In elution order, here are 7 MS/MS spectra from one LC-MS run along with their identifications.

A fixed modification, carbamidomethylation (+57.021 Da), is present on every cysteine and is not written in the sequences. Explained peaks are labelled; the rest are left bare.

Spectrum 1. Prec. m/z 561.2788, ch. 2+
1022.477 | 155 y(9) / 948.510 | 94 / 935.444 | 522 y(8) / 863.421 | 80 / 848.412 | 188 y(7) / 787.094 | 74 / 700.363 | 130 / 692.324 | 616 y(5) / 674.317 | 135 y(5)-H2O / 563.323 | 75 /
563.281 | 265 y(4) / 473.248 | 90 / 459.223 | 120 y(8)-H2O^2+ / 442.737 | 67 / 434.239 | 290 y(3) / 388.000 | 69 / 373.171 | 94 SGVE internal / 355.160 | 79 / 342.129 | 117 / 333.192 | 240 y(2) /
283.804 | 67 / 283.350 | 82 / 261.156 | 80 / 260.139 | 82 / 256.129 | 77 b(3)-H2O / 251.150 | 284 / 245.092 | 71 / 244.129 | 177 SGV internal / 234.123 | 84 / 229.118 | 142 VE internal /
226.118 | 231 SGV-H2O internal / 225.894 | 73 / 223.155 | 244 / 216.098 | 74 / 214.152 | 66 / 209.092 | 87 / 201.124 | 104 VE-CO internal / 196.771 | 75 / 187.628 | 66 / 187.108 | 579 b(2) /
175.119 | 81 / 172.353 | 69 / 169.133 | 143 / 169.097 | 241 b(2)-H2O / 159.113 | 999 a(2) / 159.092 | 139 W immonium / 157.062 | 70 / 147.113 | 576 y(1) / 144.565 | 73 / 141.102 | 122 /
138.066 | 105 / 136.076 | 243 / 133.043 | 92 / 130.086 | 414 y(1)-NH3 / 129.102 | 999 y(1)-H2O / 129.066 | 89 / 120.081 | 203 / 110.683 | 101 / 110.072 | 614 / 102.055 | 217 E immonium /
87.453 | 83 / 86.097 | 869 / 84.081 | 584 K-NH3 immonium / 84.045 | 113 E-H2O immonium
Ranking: {"VSSGVEETWK": "very high, 99%"}
Monoisotopic mass: 1120.5401 Da | Bonds covered: 8 of 9

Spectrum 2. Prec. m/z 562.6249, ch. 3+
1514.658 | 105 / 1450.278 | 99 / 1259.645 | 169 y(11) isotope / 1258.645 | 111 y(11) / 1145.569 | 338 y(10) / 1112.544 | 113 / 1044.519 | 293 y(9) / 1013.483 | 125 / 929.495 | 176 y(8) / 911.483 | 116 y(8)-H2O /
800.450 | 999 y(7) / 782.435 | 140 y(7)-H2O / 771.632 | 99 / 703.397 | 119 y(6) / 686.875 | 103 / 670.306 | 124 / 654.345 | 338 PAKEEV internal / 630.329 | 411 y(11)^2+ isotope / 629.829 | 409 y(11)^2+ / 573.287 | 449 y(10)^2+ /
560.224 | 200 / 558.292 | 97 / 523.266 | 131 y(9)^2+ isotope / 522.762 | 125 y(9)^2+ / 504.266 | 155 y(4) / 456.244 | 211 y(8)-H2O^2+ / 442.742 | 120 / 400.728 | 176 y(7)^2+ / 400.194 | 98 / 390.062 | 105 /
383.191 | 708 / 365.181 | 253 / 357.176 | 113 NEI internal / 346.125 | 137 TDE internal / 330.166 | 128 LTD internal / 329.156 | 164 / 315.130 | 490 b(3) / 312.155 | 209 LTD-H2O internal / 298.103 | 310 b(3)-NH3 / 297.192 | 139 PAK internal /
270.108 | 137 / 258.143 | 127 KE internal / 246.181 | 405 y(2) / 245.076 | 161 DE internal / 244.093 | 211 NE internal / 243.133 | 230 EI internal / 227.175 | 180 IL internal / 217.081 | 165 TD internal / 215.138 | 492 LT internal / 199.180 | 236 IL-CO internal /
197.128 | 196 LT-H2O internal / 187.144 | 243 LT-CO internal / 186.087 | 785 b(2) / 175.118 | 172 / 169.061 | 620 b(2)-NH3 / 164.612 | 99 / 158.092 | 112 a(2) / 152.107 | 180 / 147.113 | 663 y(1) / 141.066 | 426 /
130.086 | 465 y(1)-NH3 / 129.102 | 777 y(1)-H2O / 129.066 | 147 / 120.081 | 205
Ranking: {"ANEILTDEPAKEEVK": "very high, 99%"}
Monoisotopic mass: 1684.8519 Da | Bonds covered: 11 of 14

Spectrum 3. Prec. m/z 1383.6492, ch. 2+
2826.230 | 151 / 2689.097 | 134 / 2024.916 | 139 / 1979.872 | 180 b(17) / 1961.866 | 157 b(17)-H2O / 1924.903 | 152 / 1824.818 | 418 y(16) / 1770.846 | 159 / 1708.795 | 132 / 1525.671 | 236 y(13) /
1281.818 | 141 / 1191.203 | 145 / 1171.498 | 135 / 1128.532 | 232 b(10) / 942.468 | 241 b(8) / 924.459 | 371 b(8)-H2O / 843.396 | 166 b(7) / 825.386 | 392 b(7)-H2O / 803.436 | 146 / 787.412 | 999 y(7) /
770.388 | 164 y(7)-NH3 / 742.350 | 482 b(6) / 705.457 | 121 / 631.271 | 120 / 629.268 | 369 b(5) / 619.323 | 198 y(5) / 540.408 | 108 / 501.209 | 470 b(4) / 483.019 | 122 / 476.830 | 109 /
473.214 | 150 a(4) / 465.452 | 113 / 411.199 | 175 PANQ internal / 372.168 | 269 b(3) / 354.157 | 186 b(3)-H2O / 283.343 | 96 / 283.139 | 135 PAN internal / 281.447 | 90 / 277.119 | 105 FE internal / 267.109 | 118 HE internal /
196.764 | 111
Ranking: {"AYHEQLTVGEITNSCFEPANQMVK": "high, 90%"}
Monoisotopic mass: 2765.2789 Da | Bonds covered: 10 of 23

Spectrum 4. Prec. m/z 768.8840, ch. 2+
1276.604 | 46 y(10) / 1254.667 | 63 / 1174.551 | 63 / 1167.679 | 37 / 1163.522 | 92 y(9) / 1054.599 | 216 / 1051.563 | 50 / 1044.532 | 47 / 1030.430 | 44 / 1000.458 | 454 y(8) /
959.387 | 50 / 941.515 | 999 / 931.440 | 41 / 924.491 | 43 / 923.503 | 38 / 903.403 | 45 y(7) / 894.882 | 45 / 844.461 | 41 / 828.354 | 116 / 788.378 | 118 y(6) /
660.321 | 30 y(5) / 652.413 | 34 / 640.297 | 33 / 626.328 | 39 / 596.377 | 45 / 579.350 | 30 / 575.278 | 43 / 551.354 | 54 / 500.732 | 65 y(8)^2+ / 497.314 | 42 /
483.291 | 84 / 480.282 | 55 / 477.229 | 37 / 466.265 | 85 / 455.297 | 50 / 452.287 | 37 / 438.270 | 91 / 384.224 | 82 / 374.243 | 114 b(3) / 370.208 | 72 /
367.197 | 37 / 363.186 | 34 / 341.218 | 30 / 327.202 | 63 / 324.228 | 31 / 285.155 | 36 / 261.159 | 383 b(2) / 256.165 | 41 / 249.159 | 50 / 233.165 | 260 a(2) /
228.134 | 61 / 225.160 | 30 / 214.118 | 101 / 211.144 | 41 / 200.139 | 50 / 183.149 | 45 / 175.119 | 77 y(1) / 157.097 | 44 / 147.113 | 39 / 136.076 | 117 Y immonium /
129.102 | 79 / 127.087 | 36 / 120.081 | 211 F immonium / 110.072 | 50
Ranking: {"FILYPDQNGQWR": "very high, 99%"}
Monoisotopic mass: 1535.7521 Da | Bonds covered: 7 of 11
Likely co-fragmented peptide: GVVNILPGSGALVGQR (2+, m/z 768.95): b(2) 157.10, b(3) 256.17, b(4) 370.21, b(5) 483.29, b(6) 596.38, y(9) 844.46, y(10) 941.52, y(11) 1054.60, y(12) 1167.68

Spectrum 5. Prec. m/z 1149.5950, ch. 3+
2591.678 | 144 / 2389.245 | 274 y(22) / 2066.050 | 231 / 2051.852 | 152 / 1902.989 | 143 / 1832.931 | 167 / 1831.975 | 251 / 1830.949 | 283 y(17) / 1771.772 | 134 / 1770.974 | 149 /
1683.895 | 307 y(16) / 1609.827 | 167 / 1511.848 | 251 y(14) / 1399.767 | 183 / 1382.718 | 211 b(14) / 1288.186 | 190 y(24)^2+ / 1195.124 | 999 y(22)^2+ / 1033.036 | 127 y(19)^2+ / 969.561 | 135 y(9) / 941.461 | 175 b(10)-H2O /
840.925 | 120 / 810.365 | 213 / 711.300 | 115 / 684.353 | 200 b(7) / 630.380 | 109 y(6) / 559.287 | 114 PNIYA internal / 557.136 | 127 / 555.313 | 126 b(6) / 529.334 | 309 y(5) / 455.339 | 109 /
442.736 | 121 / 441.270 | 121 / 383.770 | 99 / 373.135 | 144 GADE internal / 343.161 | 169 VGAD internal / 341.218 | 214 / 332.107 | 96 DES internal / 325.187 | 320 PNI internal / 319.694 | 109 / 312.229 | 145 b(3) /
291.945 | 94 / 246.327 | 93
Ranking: {"IVVGADESTSVPNIYAFGDISEGRPELTPTAIK": "high, 90%"}
Monoisotopic mass: 3445.7617 Da | Bonds covered: 12 of 32

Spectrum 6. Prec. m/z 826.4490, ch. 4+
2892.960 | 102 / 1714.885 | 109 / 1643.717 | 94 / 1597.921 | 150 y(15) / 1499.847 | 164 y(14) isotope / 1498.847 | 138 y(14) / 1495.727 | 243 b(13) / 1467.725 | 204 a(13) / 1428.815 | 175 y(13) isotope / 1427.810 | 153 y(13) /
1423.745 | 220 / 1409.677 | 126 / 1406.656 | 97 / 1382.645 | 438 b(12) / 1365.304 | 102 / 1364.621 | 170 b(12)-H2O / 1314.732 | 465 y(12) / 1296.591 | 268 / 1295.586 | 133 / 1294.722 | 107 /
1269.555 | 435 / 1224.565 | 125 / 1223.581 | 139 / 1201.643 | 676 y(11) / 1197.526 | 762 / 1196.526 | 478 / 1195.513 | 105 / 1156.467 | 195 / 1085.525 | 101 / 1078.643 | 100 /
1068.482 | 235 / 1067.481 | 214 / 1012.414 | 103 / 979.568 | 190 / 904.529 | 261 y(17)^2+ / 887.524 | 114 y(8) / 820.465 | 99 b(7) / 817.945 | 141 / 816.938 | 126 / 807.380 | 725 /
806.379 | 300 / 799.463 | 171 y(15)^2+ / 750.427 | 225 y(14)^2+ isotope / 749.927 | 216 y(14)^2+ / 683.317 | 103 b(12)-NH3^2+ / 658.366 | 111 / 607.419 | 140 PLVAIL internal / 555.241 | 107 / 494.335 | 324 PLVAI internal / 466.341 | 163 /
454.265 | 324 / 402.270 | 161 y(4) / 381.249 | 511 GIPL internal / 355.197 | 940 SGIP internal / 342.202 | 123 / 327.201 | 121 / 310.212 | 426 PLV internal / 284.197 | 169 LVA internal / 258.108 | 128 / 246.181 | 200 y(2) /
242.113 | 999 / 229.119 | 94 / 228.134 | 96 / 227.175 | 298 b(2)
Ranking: {"LLSQLQHCEESGIPLVAILGEQELKDGVVK": "high, 90%"}
Monoisotopic mass: 3301.7592 Da | Bonds covered: 12 of 29

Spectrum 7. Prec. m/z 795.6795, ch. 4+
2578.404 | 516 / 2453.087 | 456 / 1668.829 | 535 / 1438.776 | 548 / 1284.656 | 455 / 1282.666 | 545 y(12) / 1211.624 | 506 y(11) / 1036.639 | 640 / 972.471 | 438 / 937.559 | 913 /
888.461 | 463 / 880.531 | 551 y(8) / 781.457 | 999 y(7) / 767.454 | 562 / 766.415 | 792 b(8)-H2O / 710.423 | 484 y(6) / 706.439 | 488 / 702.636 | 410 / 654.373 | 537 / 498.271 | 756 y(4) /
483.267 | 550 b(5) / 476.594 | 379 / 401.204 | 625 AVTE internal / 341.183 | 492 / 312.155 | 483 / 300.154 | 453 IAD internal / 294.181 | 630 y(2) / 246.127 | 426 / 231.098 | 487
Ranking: {"RTGPAVTTLSAVTEAESLIADSEVAVIGFFK": "high, 90%"}
Monoisotopic mass: 3178.6762 Da | Bonds covered: 8 of 30

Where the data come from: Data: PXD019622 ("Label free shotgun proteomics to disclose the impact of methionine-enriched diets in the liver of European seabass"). Derived from Dicentrarchus labrax. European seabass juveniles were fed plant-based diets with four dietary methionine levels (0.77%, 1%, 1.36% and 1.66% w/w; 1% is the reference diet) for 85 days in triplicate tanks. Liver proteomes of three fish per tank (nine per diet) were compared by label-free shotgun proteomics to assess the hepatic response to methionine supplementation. The sample: material: liver; time: 85 days of feeding. Proteins were digested with trypsin. Note that the instrument was Q Exactive.